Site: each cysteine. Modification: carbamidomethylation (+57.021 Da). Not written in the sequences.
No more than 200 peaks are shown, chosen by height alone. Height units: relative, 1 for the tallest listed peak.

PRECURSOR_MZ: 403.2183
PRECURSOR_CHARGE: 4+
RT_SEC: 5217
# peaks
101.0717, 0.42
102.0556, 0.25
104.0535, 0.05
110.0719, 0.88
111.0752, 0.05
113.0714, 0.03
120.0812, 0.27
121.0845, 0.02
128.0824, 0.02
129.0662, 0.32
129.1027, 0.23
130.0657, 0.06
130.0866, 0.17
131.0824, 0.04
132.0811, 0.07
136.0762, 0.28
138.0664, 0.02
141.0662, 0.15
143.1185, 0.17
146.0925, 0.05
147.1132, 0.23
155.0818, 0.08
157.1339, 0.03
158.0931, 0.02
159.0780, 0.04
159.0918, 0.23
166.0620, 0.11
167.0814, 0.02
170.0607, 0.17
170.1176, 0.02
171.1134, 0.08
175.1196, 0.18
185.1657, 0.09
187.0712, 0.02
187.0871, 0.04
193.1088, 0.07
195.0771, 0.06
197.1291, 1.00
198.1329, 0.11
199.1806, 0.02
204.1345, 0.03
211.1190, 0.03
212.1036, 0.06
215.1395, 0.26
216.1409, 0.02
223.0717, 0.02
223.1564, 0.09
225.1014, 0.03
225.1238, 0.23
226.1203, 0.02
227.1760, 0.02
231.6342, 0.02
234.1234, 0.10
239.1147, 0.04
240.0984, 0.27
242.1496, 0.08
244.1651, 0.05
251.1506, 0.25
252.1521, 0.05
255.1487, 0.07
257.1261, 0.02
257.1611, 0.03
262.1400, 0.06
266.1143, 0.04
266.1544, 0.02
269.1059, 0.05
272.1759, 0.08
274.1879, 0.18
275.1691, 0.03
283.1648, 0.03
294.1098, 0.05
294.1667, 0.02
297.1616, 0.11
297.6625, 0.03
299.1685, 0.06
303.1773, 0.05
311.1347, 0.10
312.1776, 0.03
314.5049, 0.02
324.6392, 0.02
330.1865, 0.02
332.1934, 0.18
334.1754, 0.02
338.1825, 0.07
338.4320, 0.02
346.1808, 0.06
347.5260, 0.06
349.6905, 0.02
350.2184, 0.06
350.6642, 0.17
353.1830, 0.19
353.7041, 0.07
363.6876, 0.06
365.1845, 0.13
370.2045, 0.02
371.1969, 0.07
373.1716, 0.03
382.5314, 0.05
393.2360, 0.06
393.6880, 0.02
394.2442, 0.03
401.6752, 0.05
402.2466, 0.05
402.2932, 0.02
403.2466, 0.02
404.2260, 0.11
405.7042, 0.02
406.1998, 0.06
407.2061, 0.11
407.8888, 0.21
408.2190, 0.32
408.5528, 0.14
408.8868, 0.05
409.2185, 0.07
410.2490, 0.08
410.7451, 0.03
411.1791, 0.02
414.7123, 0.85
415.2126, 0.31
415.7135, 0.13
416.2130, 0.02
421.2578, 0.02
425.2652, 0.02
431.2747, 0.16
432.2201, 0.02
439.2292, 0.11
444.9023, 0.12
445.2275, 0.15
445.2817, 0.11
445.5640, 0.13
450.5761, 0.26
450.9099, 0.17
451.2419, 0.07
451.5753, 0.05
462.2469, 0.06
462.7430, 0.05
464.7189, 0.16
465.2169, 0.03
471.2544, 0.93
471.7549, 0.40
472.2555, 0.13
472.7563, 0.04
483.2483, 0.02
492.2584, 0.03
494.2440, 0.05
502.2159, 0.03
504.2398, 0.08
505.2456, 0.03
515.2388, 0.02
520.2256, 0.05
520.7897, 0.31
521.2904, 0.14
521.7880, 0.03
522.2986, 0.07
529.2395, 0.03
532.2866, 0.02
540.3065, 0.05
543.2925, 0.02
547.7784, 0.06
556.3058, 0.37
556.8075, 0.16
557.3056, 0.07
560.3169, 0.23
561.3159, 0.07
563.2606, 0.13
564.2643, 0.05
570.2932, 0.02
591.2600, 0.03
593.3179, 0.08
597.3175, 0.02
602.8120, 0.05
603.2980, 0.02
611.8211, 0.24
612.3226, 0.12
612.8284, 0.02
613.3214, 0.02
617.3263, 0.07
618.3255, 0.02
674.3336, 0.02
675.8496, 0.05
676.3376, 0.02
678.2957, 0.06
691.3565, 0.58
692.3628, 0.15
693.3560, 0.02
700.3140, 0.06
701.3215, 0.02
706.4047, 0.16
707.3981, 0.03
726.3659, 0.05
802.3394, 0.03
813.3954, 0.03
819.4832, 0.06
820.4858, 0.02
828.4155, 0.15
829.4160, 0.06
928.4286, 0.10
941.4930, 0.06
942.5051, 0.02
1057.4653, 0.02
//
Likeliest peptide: ELQQAVLHMEQRK
Probability: 0.99
Other possibilities: none
PTMs: none; Chemical formula: C68H116N22O21S; Cleavages seen: 9 of 12; Protein's organism: Homo sapiens; Order not shown by the fragments: E1-Q3, Q11-R12
Fragment ions: y1 at 147.1132, y3 at 431.2747, y4 at 560.3169, y5 at 691.3565, y5++ at 346.1808, y6 at 828.4155, y6++ at 414.7123, y7 at 941.4930, y7++ at 471.2544, y7+++ at 314.5049, y8++ at 520.7897, y8+++ at 347.5260, y9++ at 556.3058, b3 at 371.1969, b5 at 570.2932, y1-H2O at 129.1027, y1-NH3 at 130.0866, y4-NH3 at 543.2925, y5-NH3 at 674.3336, y6-H2O++ at 405.7042, y6-NH3++ at 406.1998, y7-H2O++ at 462.2469, y7-NH3++ at 462.7430, y10-NH3++ at 611.8211, y11-NH3++ at 675.8496, b2-H2O at 225.1238, b3-H2O at 353.1830, a1 at 102.0556, a2 at 215.1395, internal AV-CO at 143.1185, internal AV at 171.1134, internal LH-CO at 223.1564, internal LQ at 242.1496, internal LH at 251.1506, internal QQ at 257.1261, internal HM at 269.1059, internal VLH at 350.2184, internal AVLH at 421.2578, immonium Q at 101.0717, immonium M at 104.0535, immonium H at 110.0719, immonium H iso1 at 111.0752, a2 iso1 at 216.1409, internal LH iso1 at 252.1521, y6++ iso1 at 415.2126, y6++ iso2 at 415.7135, y6++ iso3 at 416.2130, y7++ iso1 at 471.7549, y7++ iso2 at 472.2555, y7++ iso3 at 472.7563, y8++ iso1 at 521.2904, y8++ iso2 at 521.7880, y9++ iso1 at 556.8075, y9++ iso2 at 557.3056, y4 iso1 at 561.3159, y10-NH3++ iso1 at 612.3226, y10-NH3++ iso2 at 612.8284, y5 iso1 at 692.3628, y6 iso1 at 829.4160

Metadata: The sample was obtained from Homo sapiens. MS/MS fragmentation: HCD.